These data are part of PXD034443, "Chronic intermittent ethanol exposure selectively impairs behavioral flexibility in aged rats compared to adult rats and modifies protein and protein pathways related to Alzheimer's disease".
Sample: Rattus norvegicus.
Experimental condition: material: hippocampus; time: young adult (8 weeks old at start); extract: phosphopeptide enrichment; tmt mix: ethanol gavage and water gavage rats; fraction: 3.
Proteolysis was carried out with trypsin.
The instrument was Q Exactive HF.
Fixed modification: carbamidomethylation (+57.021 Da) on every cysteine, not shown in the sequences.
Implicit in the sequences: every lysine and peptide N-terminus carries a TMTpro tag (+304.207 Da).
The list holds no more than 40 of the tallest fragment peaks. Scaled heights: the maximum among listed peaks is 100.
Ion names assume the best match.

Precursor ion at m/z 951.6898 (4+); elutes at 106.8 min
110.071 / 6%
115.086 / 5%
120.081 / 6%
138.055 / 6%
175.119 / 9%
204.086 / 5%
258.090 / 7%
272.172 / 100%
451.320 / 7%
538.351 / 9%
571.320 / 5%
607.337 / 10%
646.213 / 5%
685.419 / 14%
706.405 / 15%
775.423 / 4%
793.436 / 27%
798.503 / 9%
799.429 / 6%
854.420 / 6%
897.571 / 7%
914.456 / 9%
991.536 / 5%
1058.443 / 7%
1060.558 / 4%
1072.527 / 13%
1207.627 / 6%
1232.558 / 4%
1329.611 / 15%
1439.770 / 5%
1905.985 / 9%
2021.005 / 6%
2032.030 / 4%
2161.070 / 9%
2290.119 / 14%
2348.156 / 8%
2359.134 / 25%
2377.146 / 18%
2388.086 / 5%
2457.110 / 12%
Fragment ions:
175.119 y1
272.172 y2
571.320 y5
799.429 y7
914.456 y8
1072.527 y10
1232.558 y11
1329.611 y12
607.337 b3
706.405 b4
793.436 b5
991.536 b7
1439.770 b11
1905.985 b15
2388.086 b19
775.423 b5-H2O
1060.558 b8-H2O
1207.627 b9-H2O
2032.030 b17-H3PO4
2161.070 b18-H3PO4
2290.119 b19-H3PO4
2377.146 b20-H3PO4
2457.110 b20-H2O
258.090 int(PC)
646.213 int(PCSADD)
110.071 imm. H
120.081 imm. F
Possible peptides: {"SQSVSPTSFLTISHEGS(ph)EESPCSADDLLADPR": "possible", "SQSVSPTSFLTIS(ph)HEGSEESPCSADDLLADPR": "unlikely", "SQSVSPTSFLTISHEGSEES(ph)PCSADDLLADPR": "unlikely"}
Species: Rattus norvegicus
Observed mass: 3802.730 Da